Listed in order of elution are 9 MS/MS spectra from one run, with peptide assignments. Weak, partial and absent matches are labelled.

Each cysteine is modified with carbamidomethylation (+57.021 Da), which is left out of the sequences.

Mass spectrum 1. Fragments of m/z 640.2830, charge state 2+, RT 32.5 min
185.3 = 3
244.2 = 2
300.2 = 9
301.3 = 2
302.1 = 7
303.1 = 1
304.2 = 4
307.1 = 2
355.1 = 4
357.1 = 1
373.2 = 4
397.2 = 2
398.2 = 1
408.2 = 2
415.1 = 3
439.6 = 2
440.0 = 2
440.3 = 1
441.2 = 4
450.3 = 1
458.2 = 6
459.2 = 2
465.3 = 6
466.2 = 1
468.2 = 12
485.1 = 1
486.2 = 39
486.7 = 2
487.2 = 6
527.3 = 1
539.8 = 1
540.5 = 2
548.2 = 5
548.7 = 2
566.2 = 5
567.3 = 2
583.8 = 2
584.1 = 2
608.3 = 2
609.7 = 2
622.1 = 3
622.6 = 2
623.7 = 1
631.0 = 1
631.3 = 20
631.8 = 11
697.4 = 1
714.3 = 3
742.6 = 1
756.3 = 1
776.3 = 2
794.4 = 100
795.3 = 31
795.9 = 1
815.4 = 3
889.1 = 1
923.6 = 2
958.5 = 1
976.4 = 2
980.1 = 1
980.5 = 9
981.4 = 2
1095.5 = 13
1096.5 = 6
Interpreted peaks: y4 (465.3); y5 (566.2); y7 (794.4); y8 (923.6); y9 (980.5); y10 (1095.5); y11^2+ (583.8); b2 (185.3); b3 (300.2); b5 (486.2); b7 (714.3); b8 (815.4); y7-18 (776.3); b5-18 (468.2); a5 (458.2); p-18^2+ (631.3); y4 iso1 (466.2); y5 iso1 (567.3); y7 iso1 (795.3); y9 iso1 (981.4); y10 iso1 (1096.5)
Best match: LADGEPMTGTCK - very high, 99%
PTMs: only the fixed ones
Explained intensity: 73%
Bond coverage: 7 of 11
Residues the ladder does not order: P6-M7, G9-K12

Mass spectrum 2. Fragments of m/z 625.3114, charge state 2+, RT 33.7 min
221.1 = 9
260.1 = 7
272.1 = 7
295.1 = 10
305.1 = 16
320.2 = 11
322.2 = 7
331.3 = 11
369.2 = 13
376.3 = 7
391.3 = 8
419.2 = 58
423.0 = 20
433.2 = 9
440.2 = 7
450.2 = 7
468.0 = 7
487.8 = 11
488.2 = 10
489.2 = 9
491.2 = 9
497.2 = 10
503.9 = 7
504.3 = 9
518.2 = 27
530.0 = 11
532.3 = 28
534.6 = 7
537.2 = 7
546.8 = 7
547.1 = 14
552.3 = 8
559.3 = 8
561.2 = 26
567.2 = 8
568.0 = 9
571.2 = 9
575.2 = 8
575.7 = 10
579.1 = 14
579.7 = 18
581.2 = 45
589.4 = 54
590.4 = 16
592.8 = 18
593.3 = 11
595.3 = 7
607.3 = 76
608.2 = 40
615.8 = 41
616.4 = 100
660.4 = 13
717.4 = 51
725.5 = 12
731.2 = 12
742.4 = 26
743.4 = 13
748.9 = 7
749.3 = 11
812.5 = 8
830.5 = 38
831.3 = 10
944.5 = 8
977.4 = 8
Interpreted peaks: y3 (305.1); y5 (518.2); y6 (589.4); y7 (717.4); y8 (830.5); y9 (977.4); y10^2+ (547.1); y11^2+ (575.2); b3 (272.1); b5 (532.3); b6 (660.4); b7 (731.2); b9 (944.5); a5 (504.3); b4 or y4 (419.2); b8-18 or y8-18 (812.5); p-18^2+ (615.8); y6 iso1 (590.4); y8 iso1 (831.3)
Best match: VGDM[Oxidation]IQAVNGTK via the M+1 peak - very high, 99%
PTMs: oxidation on M4
Explained intensity: 38%
Bond coverage: 8 of 11
Residues the ladder does not order: V8-N9, G10-K12

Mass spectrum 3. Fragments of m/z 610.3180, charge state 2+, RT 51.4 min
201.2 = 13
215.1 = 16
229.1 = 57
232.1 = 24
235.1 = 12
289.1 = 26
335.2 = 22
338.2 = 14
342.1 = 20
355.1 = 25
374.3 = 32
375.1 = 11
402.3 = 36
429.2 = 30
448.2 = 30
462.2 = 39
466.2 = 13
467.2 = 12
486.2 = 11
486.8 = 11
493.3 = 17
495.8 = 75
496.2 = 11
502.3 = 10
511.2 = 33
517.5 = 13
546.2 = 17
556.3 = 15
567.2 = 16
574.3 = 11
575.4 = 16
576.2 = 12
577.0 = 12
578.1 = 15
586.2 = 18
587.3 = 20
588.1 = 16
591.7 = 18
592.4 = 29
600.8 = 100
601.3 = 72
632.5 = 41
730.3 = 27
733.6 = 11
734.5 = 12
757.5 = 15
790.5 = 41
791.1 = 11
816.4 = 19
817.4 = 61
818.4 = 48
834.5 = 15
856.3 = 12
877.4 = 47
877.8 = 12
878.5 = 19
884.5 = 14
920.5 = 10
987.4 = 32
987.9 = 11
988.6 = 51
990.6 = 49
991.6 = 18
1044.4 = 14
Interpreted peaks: y4 (462.2); y5 (575.4); y6 (632.5); y8 (790.5); y9 (877.4); y10 (990.6); y10^2+ (495.8); b2 (229.1); b3 (342.1); b4 (429.2); b5 (486.2); b6 (587.3); b8 (757.5); a2 (201.2); p-18^2+ (600.8); y10 iso1 (991.6)
Best match: VEISGTGIGETR via the M+1 peak - very high, 99%
PTMs: none
Explained intensity: 37%
Bond coverage: 7 of 11
Residues the ladder does not order: V1-E2, G9-R12

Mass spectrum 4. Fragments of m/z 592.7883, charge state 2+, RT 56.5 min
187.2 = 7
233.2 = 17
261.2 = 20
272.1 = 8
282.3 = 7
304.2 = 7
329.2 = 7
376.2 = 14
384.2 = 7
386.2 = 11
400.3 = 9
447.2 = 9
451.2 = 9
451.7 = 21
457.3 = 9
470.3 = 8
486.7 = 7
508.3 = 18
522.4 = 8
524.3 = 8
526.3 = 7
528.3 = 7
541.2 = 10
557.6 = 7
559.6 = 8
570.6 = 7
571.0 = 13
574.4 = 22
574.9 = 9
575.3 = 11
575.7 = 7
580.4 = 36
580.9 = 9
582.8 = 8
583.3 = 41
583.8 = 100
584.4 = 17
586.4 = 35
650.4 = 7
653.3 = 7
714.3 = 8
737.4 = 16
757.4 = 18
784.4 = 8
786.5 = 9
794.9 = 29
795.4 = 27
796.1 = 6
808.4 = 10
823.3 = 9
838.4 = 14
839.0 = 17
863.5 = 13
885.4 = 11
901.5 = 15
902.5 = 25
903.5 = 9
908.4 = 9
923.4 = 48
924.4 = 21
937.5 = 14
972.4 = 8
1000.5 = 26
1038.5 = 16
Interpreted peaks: y4 (522.4); y5 (650.4); y6 (737.4); y7 (808.4); y8 (923.4); b3 (376.2); b4 (447.2); a2 (233.2); y2 or b2 (261.2); p-18^2+ (583.3); y8 iso1 (924.4)
Best match: FLDASQNFNK via the M+1 peak - very high, 99%
PTMs: none
Explained intensity: 22%
Bond coverage: 5 of 9
Residues the ladder does not order: F1-L2, N7-K10

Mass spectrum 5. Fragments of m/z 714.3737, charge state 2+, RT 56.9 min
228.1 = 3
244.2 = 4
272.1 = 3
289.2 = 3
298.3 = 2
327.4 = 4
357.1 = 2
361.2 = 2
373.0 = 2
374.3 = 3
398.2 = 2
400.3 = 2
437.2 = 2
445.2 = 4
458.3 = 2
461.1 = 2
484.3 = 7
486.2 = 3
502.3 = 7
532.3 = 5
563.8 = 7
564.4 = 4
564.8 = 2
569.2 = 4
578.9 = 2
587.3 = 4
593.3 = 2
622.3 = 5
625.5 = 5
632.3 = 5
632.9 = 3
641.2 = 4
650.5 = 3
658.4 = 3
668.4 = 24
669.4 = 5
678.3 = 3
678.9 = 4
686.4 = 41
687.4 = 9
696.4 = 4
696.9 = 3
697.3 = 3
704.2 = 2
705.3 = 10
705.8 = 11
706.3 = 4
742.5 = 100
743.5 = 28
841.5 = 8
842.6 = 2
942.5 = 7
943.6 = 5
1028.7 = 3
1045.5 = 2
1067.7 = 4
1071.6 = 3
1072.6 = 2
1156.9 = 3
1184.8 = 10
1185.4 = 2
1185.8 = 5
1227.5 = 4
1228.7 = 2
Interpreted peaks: y3 (374.3); y4 (445.2); y5 (532.3); y7 (742.5); y8 (841.5); y9 (942.5); y10 (1071.6); b5 (486.2); b6 (587.3); b7 (686.4); b6-18 (569.2); b7-18 (668.4); a3 (272.1); a5 (458.3); p-18^2+ (705.3); b7 iso1 (687.4); y7 iso1 (743.5); y8 iso1 (842.6); y9 iso1 (943.6); y10 iso1 (1072.6)
Best match: LAN[Deamidated]GETVPLSAAQR - high, 95%
PTMs: deamidation on N3
Explained intensity: 62%
Bond coverage: 7 of 13
Residues the ladder does not order: L1-G4, P8-L9, A12-R14

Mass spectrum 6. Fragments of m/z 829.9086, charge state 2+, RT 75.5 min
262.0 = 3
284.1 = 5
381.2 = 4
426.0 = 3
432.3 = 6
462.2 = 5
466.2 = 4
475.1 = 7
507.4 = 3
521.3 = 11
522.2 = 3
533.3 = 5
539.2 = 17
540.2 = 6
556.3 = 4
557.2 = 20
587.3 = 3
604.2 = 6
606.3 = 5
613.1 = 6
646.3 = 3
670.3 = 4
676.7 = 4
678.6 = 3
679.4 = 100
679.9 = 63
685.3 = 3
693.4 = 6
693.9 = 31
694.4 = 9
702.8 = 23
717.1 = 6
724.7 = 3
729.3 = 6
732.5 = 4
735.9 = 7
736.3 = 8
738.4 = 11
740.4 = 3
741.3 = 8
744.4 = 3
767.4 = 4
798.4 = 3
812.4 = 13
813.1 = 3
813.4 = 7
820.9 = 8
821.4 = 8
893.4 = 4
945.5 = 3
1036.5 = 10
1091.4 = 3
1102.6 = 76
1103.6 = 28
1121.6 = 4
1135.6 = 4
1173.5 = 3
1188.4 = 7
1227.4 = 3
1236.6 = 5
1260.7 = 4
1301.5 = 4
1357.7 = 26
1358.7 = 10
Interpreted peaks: y2 (262.0); y4 (462.2); y5 (533.3); y6 (604.2); y7 (732.5); y10 (1102.6); y11 (1173.5); y12 (1260.7); y13 (1357.7); y13^2+ (679.4); y14^2+ (735.9); b6 (557.2); b8 (741.3); b3-18 (284.1); b4-18 (381.2); b6-18 (539.2); p-18^2+ (820.9); y10 iso1 (1103.6); y13 iso1 (1358.7)
Best match: STIPSAPSWQAAAESR - very high, 99%
PTMs: none
Explained intensity: 50%
Bond coverage: 11 of 15
Residues the ladder does not order: S1-T2, P7-S8, A13-E14, S15-R16

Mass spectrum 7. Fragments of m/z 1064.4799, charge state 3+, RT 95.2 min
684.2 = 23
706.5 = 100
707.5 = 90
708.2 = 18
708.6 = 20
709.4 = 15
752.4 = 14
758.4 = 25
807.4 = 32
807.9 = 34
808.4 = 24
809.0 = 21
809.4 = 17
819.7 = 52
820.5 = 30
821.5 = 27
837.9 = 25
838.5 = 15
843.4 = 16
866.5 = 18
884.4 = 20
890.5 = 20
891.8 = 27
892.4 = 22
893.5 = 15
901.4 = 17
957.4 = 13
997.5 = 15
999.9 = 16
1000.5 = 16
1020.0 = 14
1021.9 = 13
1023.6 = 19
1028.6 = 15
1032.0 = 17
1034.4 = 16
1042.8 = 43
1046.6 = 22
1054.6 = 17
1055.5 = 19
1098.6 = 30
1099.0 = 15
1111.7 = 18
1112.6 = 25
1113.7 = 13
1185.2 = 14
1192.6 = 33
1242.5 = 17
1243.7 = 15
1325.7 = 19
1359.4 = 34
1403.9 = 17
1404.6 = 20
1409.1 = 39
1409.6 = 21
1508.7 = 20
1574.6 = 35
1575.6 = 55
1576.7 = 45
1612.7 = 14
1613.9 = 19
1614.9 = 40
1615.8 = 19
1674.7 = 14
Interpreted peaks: y7 (752.4); y11 (1192.6); b7 (843.4); b9 (957.4); b10 (1028.6); b19^2+ (999.9); b27^2+ (1409.1)
Best match: VFLDRPDGGAGSWSGAM[Oxidation]YDPDLDGSYAINK via the M+1 peak - low, 60%

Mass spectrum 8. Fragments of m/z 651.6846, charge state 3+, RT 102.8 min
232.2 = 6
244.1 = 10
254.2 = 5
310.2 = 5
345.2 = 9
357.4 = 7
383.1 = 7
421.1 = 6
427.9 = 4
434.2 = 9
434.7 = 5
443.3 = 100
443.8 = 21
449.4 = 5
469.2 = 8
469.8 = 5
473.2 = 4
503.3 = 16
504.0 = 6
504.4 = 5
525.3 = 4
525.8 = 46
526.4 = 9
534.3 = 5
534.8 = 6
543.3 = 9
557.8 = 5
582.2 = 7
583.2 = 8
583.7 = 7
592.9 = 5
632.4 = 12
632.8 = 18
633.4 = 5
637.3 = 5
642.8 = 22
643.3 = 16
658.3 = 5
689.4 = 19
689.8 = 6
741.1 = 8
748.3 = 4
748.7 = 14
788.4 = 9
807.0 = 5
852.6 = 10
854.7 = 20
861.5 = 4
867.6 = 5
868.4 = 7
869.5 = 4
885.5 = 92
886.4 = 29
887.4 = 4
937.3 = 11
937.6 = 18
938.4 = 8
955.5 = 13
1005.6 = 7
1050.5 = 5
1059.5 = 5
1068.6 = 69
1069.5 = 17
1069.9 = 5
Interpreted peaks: y2 (232.2); y3 (345.2); y5 (503.3); y6 (632.4); y7 (689.4); y8 (788.4); y9 (885.5); y9^2+ (443.3); y11^2+ (543.3); y15^2+ (741.1); b4 (473.2); b6 (658.3); b8 (868.4); b9 (955.5); b10 (1068.6); b11^2+ (583.2); b12^2+ (632.8); b17^2+ (861.5); b10-18^2+ (525.8); b17-18^2+ (852.6); b8 iso1 (869.5); y9 iso1 (886.4); b10 iso1 (1069.5)
Best match: [Formyl]-VVDMGKPISIPVGEGTLGR - moderate, 80%

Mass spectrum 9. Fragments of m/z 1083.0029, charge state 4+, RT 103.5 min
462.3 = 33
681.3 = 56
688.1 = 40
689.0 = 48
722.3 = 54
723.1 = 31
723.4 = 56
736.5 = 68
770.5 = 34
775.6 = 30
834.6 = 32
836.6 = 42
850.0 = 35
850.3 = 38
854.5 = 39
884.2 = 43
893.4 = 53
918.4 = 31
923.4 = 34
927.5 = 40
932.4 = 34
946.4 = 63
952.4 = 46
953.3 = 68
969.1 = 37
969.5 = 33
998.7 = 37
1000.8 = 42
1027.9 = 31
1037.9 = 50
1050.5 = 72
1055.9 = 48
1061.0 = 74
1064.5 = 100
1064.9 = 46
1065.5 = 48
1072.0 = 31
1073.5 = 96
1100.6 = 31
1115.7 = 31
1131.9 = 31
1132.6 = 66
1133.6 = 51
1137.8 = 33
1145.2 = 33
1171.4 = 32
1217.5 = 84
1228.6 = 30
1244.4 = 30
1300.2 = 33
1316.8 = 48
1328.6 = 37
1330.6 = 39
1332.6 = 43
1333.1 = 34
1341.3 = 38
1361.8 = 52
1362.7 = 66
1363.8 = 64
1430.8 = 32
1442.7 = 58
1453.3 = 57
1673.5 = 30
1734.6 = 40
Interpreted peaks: y25^2+ (1453.3); y25^3+ (969.5); b16^2+ (884.2); b23^2+ (1328.6); b25^2+ (1442.7)
Best match: TKEPMTSALSDMMVPFHEHLMELIDVHTANEPHEEGPK via the M+1 peak - moderate, 80%

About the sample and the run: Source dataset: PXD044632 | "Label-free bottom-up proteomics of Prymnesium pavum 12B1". The origin of the sample is Prymnesium parvum. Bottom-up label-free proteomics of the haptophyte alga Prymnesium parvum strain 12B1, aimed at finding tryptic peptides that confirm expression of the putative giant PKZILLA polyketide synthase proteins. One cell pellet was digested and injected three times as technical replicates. Recorded for this sample: strain: 12B1; material: lyophilized cell pellet; extract: tryptic peptides (urea/SDS lysate). The peptides result from digestion with trypsin. The spectra come from Orbitrap Fusion, and fragmentation was by CID. The fragment scans are low resolution (about ±0.5 m/z).